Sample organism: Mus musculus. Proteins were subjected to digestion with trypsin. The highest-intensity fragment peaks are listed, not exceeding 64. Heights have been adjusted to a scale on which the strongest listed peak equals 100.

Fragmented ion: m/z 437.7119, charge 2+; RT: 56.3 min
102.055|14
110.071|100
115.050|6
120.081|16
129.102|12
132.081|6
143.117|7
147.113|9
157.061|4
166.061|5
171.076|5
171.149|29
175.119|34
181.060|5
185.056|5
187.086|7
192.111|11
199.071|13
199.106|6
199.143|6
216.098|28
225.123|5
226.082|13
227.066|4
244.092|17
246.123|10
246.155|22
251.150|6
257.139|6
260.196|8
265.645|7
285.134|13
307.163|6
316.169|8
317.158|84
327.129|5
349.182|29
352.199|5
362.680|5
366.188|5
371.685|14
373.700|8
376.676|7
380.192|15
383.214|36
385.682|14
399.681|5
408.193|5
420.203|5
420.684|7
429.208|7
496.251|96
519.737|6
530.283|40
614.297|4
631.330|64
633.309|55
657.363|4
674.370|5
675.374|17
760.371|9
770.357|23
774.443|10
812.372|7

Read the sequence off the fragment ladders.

Neutral mass 873.409 Da (precursor m/z 437.7119, 2+).

y ladder as read from the C-terminus, with water plus a proton (19.018) as the base:
y1 175.119: +156.101 = R
y2 246.155: +71.036 = A
y3 383.214: +137.059 = H
y4 530.283: +147.069 = F
y5 631.330: +101.047 = T
y6 760.371: +129.041 = E
The last y ion falls 114.05 short of MH+, which corresponds to N

Result: NETFHAR, 873.409 Da (calculated).

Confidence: 99%
Peak assignments: 110.07: immonium H; 631.33: y5; 530.28: y4; 383.21: y3; 175.12: y1; 216.10: a2; 246.16: y2; 244.09: b2; 120.08: immonium F; 371.69: y6-H2O 2+; 102.06: immonium E; 285.13: int(FH); 226.08: b2-H2O; 760.37: y6; 316.17: y5 2+; 265.65: y4 2+; 257.14: int(FH-CO); 307.16: y5-H2O 2+; 366.19: y3-NH3; 327.13: b3-H2O; 614.30: y5-NH3; 227.07: b2-NH3